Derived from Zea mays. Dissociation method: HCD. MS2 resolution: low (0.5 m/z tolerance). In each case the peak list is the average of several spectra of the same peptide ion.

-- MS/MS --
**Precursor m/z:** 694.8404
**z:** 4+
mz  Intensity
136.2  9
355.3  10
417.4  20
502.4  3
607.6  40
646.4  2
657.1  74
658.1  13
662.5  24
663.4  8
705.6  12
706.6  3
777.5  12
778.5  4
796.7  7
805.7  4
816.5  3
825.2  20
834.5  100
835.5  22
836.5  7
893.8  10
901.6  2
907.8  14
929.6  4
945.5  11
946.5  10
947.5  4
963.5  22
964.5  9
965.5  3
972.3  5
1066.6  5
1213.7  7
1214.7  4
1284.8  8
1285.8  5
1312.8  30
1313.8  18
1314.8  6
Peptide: [Acetyl]-VGYNPDKIHFVPISGFEGDNMIER 80%; alternatively VGYNPDK[Acetyl]IHFVPISGFEGDNMIER 20%
Source protein: Elongation factor 1-alpha (EF1A, Q41803) | Taxon: Zea mays
Matched peaks, taking the likeliest candidate: 136.2 imm. Y, 417.4 y3, 607.6 b10++, 657.1 b11++, 662.5 y5, 663.4 y5 13C, 705.6 b12++, 777.5 y6, 778.5 y6 13C, 796.7 b14-H2O++, 825.2 b15-H2O++ or b22+++, 834.5 y7, 835.5 y7 13C, 901.6 a8, 907.8 b16++, 929.6 b8, 945.5 y8-H2O, 963.5 y8, 964.5 y8 13C, 1066.6 b9, 1213.7 b10, 1214.7 b10 13C, 1284.8 a11, 1312.8 b11, 1313.8 b11 13C